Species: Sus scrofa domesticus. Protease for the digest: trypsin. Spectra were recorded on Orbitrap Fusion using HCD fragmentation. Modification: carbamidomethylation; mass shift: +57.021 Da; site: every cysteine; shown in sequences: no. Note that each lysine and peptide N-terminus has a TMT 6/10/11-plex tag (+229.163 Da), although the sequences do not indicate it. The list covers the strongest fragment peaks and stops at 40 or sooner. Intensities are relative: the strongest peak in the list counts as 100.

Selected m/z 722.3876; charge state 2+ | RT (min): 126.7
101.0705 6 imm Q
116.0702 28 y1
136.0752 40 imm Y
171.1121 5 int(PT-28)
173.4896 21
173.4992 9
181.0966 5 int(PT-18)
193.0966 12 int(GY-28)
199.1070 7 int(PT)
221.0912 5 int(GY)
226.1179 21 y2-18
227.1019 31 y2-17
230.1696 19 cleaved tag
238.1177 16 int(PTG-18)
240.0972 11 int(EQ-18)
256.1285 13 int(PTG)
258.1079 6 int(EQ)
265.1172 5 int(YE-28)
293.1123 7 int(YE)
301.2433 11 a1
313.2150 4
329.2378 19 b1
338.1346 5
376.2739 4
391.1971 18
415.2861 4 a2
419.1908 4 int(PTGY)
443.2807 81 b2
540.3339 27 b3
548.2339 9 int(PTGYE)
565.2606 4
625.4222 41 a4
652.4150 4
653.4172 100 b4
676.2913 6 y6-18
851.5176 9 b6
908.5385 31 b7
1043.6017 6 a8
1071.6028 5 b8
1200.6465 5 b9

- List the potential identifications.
  * VNPLPTGYEQP | 0.99

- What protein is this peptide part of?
  Cytochrome c oxidase subunit (COX6A2, A0A8D0PWV3), residues 154 to 164 (not unique: other genes encoding it, 2).

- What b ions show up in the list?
  b1, b2, b3, b4, b6, b7, b8 and b9.

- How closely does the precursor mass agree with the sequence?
  The m/z calculates to 722.3877, so the error is -0.1 ppm.